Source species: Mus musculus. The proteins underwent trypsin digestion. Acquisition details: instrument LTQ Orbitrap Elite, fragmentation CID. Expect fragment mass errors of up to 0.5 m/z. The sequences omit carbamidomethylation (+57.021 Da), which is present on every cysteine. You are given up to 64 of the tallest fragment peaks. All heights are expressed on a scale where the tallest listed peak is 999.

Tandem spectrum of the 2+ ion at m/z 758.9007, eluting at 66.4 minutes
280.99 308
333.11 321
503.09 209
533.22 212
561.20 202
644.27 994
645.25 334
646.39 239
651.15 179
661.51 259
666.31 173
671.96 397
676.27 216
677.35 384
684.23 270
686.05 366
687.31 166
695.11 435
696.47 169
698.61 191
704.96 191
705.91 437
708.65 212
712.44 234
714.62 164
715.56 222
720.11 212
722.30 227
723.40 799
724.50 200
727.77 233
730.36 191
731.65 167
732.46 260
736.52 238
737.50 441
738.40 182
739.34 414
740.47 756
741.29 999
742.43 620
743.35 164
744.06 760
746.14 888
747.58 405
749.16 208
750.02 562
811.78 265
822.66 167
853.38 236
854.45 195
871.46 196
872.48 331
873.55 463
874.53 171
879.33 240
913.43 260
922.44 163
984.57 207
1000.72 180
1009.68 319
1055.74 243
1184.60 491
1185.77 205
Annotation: 333.11 = y2 | 533.22 = y4 | 644.27 = b5 | 645.25 = b5 M+1 | 686.05 = b11 2+ | 750.02 = precursor-H2O 2+ | 853.38 = b7-H2O | 871.46 = b7 | 873.55 = y7 | 874.53 = y7 M+1 | 984.57 = b8 | 1055.74 = b9 | 1184.60 = b10 | 1185.77 = b10 M+1
Possible sequences:
  [Gln->pyro-Glu]-QRNFDKVLAEWK - 0.99
Formula: C70H105N19O19
Calculated mass: 1515.7834 Da
Backbone bonds with an ion: 6 of 11
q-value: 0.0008
Order taken from the database: Q1-D5, K6-V7